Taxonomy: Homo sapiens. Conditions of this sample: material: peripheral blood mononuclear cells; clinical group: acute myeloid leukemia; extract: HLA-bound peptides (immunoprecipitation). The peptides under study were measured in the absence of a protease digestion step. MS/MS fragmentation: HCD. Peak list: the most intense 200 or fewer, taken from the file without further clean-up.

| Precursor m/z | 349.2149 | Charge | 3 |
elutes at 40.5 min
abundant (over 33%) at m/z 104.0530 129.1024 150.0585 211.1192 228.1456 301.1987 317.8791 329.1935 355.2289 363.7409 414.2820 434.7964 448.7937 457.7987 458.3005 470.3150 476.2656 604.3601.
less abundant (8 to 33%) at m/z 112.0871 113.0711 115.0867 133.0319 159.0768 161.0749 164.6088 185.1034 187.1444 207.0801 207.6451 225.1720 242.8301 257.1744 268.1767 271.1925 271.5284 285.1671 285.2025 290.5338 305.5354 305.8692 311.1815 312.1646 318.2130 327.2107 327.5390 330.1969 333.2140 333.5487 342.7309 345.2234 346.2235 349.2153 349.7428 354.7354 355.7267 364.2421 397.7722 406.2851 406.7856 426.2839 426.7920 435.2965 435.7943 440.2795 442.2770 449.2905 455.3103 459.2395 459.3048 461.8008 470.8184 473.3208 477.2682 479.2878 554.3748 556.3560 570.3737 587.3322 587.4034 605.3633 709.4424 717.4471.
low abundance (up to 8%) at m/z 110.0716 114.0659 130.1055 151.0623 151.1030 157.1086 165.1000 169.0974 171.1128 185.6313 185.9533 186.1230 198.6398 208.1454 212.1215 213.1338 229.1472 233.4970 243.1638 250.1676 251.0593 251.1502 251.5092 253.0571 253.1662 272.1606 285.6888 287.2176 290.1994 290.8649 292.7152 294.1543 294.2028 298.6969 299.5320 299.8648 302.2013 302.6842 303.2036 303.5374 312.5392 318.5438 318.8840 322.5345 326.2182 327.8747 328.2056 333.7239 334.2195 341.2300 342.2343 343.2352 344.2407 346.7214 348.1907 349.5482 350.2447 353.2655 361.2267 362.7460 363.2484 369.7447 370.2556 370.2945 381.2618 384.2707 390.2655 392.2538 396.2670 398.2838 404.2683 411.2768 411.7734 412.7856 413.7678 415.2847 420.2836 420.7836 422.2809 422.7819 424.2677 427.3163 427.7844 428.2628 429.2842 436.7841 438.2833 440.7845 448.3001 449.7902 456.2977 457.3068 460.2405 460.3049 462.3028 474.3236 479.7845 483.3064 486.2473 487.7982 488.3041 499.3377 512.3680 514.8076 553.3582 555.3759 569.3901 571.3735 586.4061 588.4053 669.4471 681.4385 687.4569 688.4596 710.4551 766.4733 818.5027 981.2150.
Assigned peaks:
m/z 604.3601: y5+
m/z 329.1935: b3+
m/z 476.2656: y4+
m/z 211.1192: b2-NH3+
m/z 363.7409: b6++
m/z 301.1987: a3+
m/z 150.0585: y1+
m/z 228.1456: b2+
m/z 104.0530: Imm-M
m/z 448.7937: b8++
m/z 414.2820: a4+
m/z 355.2289: b6-NH3++
m/z 442.2770: b4+
m/z 364.2421: b6++ M+1
m/z 112.0871: Imm-R-NH3
m/z 349.2153: prec+++
m/z 207.0801: y2+
m/z 605.3633: y5+ M+1
m/z 570.3737: b5+
m/z 459.2395: y4-NH3+
m/z 477.2682: y4+ M+1
m/z 440.2795: b8-NH3++
m/z 479.2878: y8-NH3++
m/z 330.1969: b3+ M+1
m/z 355.7267: b6-NH3++ M+1
m/z 354.7354: b6-H2O++
m/z 285.2025: internal KR
m/z 587.3322: y5-NH3+
m/z 312.1646: b3-NH3+
m/z 717.4471: y6+
m/z 311.1815: b3-H2O+
m/z 455.3103: internal KRLG
m/z 709.4424: b6-NH3+
m/z 302.2013: a3+ M+1
m/z 415.2847: a4+ M+1
m/z 440.7845: b8-NH3++ M+1
m/z 487.7982: y8++
m/z 349.5482: prec+++ M+1
m/z 212.1215: b2-NH3+ M+1
m/z 460.2405: y4-NH3+ M+1
m/z 343.2352: internal TLK
m/z 411.7734: b7-NH3++
m/z 488.3041: y8++ M+1
m/z 165.1000: b3++
m/z 420.7836: b7++ M+1
m/z 302.6842: y5++
m/z 420.2836: b7++
m/z 229.1472: b2+ M+1
m/z 171.1128: internal LG
m/z 424.2677: b4-H2O+
m/z 499.3377: internal RTLK
m/z 151.0623: y1+ M+1
m/z 411.2768: b7-H2O++
m/z 571.3735: b5+ M+1
m/z 285.6888: b5++
Shortlist:
- ARTLKRLGM, probability 99%
Explained intensity: 45%
Bonds covered: 8 of 8
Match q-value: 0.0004
Measured neutral mass: 1044.623 Da
Order taken from the database: none